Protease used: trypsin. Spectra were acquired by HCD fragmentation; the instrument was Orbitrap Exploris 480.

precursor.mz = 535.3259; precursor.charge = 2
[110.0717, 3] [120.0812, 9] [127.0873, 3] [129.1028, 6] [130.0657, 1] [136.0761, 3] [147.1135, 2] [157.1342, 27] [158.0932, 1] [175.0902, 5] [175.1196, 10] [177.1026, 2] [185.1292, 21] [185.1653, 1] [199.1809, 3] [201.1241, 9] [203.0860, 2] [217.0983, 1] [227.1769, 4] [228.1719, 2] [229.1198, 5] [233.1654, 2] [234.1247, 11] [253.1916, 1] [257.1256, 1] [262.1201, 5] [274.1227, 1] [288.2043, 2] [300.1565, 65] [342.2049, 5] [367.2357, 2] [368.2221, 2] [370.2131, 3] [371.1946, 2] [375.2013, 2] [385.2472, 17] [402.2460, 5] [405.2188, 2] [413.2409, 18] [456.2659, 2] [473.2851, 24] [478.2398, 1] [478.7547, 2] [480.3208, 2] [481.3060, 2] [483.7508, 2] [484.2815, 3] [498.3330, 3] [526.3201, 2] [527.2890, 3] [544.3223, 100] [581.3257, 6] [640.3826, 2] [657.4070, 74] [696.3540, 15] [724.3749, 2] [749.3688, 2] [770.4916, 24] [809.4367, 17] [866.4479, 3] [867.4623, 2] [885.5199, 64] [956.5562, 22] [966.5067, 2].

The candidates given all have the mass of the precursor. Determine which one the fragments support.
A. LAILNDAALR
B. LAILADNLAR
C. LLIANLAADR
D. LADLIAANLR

(D)

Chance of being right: 0.99
Ion assignments: 175.1196 = y1 | 288.2043 = y2 | 402.2460 = y3 | 473.2851 = y4 | 544.3223 = y5 | 657.4070 = y6 | 770.4916 = y7 | 885.5199 = y8 | 956.5562 = y9 | 185.1292 = b2 | 300.1565 = b3 | 413.2409 = b4 | 526.3201 = b5 | 158.0932 = y1-NH3 | 640.3826 = y6-NH3 | 157.1342 = a2 | 385.2472 = a4 | 498.3330 = a5 | 199.1809 = internal LI-CO | 201.1241 = internal DL-CO | 227.1769 = internal LI | 229.1198 = internal DL | 257.1256 = internal AAN | 342.2049 = internal DLI | 370.2131 = internal IAAN